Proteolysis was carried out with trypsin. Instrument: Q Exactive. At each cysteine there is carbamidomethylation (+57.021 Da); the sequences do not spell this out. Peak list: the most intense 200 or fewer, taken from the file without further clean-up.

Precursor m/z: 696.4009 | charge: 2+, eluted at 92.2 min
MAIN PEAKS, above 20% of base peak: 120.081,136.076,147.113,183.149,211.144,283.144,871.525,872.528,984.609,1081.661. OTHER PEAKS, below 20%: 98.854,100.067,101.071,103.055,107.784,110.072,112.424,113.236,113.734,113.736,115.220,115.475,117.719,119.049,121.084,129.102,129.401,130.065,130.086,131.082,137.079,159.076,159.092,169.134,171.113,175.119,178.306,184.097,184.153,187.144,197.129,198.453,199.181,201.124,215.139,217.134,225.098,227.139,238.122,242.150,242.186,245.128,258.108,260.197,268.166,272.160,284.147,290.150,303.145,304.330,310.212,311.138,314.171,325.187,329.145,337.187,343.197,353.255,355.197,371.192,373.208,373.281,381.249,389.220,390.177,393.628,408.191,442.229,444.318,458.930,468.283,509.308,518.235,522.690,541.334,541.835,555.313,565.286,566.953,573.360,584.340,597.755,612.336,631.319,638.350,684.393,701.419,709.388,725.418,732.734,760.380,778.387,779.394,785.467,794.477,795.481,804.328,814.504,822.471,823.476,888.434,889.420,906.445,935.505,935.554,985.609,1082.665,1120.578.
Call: YFPLGLQEALLK
ID confidence: 99%
Other possibilities: none close
Mods: none
Chemical formula: C68H106N14O17
Theoretical neutral mass: 1390.7860 Da
Matched intensity: 74%
Neutral mass: 1390.787 Da
Marked peaks: 101.071 Q immonium; 120.081 F immonium; 121.084 F immonium iso1; 129.102 y1-H2O; 130.086 y1-NH3; 136.076 Y immonium; 137.079 Y immonium iso1; 147.113 y1; 171.113 int(LG); 183.149 int(PL-CO); 184.153 int(PL-CO) iso1; 211.144 int(PL); 217.134 int(FP-CO); 242.150 int(LQ); 242.186 y2-H2O; 245.128 int(FP); 258.108 int(QE); 260.197 y2; 268.166 int(PLG); 283.144 a2; 284.147 a2 iso1; 311.138 b2; 314.171 int(EAL); 329.145 int(QEA); 371.192 int(LQE); 373.281 y3; 381.249 int(PLGL); 390.177 b3-H2O; 408.191 b3; 442.229 int(LQEA); 444.318 y4; 509.308 int(PLGLQ); 541.334 y10(2+); 541.835 y10(2+) iso1; 573.360 y5; 638.350 int(PLGLQE); 684.393 y6-NH3; 701.419 y6; 814.504 y7; 871.525 y8; 872.528 y8 iso1; 984.609 y9; 985.609 y9 iso1; 1081.661 y10; 1082.665 y10 iso1